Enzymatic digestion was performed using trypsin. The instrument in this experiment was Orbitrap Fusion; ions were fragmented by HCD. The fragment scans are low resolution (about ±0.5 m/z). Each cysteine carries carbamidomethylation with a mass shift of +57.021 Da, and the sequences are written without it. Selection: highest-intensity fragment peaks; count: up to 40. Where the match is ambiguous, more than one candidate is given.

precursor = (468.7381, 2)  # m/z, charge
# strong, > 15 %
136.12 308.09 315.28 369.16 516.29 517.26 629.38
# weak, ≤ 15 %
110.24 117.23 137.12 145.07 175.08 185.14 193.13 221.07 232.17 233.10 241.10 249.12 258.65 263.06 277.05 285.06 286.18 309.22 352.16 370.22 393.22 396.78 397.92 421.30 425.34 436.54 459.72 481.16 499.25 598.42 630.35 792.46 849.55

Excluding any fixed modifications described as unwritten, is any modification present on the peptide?
Negative.

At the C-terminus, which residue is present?
Arginine, i.e. R.

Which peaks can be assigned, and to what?
y1 +R at 175.08, y2 +G at 232.17, y3 +H at 369.16, y4 +F at 516.29, y4^2 at 258.65, y5 +I at 629.38, y5^2 at 315.28, y6 +Y at 792.46, y6^2 at 396.78, y7^2 +G at 425.34, b2 +SG at 145.07, b3 +Y at 308.09, b4 +I at 421.30, y3-NH3 at 352.16, y4-NH3 at 499.25, a2 at 117.23, a4 at 393.22, precursor-H2O^2 at 459.72, Imm-H at 110.24, Imm-Y at 136.12, y3+i at 370.22, y4+i at 517.26, y5+i at 630.35

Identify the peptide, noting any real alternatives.
SGYIFHGR, high

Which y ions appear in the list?
y1, y2, y3, y4, y5, y6 and y7.